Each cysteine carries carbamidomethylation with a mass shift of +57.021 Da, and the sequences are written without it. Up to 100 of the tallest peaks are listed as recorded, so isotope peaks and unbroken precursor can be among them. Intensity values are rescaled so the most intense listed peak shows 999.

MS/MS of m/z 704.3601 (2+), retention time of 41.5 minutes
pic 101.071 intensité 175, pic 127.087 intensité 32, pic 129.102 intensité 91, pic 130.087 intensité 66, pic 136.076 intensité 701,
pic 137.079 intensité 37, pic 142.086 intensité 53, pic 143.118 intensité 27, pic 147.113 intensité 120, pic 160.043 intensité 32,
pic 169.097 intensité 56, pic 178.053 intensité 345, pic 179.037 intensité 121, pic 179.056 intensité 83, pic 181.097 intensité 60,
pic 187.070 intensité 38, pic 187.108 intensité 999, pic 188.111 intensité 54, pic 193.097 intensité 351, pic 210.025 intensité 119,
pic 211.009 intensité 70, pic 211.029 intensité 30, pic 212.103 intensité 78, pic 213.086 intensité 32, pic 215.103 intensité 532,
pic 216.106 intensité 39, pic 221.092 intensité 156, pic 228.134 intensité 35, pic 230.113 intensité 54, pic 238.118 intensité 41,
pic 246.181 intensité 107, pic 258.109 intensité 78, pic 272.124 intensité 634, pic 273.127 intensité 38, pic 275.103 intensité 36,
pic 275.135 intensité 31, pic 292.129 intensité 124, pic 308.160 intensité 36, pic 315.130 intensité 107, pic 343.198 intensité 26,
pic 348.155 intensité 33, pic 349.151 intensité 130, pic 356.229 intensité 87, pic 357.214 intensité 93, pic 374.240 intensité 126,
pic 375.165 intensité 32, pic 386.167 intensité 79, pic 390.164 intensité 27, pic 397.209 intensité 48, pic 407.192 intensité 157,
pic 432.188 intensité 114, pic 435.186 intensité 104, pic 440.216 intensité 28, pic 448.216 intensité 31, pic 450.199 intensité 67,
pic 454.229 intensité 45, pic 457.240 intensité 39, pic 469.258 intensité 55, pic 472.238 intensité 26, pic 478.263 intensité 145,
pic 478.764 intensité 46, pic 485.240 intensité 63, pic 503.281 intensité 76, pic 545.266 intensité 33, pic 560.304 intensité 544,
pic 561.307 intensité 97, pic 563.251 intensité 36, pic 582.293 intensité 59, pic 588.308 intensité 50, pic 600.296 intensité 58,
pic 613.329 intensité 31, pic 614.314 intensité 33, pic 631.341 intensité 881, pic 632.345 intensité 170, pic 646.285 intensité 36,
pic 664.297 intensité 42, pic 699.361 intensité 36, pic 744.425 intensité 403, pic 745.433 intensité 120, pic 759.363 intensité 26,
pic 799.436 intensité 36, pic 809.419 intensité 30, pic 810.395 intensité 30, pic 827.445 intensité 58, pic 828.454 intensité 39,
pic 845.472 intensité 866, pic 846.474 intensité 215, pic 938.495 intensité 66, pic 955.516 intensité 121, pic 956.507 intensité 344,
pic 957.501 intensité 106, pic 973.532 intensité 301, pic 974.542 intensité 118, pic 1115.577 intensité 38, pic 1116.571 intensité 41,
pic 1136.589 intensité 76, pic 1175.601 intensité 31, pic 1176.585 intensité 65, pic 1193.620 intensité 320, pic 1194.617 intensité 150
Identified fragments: {"187.108": "a2", "631.341": "y6", "845.472": "y8", "136.076": "immonium Y", "272.124": "b3", "560.304": "y5", "215.103": "b2", "744.425": "y7", "193.097": "internal-GY-CO", "956.507": "y9-NH3", "1193.620": "y11", "973.532": "y9", "846.474": "y8 iso1", "101.071": "immonium Q", "632.345": "y6 iso1", "407.192": "a4", "221.092": "internal-GY", "1194.617": "y11 iso1", "478.263": "y9-H2O^2", "349.151": "internal-GYQ", "374.240": "y3", "292.129": "internal-YQ", "955.516": "y9-H2O", "147.113": "y1", "745.433": "y7 iso1", "974.542": "y9 iso1", "246.181": "y2", "315.130": "internal-GEQ", "435.186": "b4", "561.307": "y5 iso1", "357.214": "y3-NH3", "129.102": "y1-H2O", "356.229": "y3-H2O", "386.167": "internal-AGEQ", "258.109": "internal-EQ", "212.103": "internal-QT-H2O", "503.281": "y4", "1136.589": "y10", "450.199": "internal-GYQT", "130.087": "y1-NH3", "1176.585": "y11-NH3", "230.113": "internal-QT", "188.111": "a2 iso1", "588.308": "y11-H2O^2", "478.764": "y9-H2O^2 iso1", "664.297": "b6", "216.106": "b2 iso1", "273.127": "b3 iso1", "187.070": "internal-GE", "137.079": "immonium Y iso1", "646.285": "b6-H2O", "563.251": "b5", "228.134": "internal-QV", "614.314": "y6-NH3", "448.216": "internal-VGYQ", "613.329": "y6-H2O", "1175.601": "y11-H2O", "759.363": "b7-H2O", "343.198": "internal-QTI"}
ID: DVGYQTIAGEQVK
How sure: 0.99
Elemental formula: C61H98N16O22
Calculated mass: 1406.7042 Da
Bond coverage: 11 of 12
Measured neutral mass: 1406.706 Da

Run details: The protease used was trypsin. MS2 spectra: HCD, acquired on Q Exactive.